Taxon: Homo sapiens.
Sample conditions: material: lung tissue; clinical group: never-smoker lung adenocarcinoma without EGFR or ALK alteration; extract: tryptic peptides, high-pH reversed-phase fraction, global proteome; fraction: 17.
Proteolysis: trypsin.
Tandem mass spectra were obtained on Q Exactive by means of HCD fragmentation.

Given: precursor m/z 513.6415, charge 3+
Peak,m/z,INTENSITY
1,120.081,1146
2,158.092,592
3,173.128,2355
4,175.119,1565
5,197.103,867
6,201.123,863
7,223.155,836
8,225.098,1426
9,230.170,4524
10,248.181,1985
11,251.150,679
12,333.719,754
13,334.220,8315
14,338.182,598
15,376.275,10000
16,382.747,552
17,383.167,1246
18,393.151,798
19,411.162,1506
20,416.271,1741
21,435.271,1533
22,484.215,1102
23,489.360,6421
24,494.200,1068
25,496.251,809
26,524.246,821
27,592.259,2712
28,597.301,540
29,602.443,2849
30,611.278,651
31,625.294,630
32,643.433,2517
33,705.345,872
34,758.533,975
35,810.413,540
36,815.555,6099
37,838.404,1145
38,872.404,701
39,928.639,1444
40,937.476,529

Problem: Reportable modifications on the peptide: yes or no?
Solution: Yes, it has a TMT 6/10/11-plex tag on K13.

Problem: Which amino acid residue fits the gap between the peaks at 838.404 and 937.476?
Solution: Peak-to-peak difference 99.072; matches valine (V), residue mass 99.068.

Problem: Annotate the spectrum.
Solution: 173.128 a2, 197.103 internal-SH-CO, 201.123 b2, 223.155 internal-HI-CO, 225.098 internal-SH, 230.170 tag ion, 251.150 internal-HI, 338.182 internal-SHI, 376.275 y1, 411.162 internal-GESH, 489.360 y2, 602.443 y3, 611.278 b6, 758.533 y5, 810.413 a9, 815.555 y6, 838.404 b9, 928.639 y7, 937.476 b10

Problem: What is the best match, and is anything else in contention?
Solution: VTGESHIGGVLLK[+229.1629] 99%

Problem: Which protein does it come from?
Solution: Fermitin family homolog 3 (FERMT3, Q86UX7), residues 36 to 48.

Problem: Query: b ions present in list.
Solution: b2, b6, b9 and b10.

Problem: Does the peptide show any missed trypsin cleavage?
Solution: Missed sites: 0.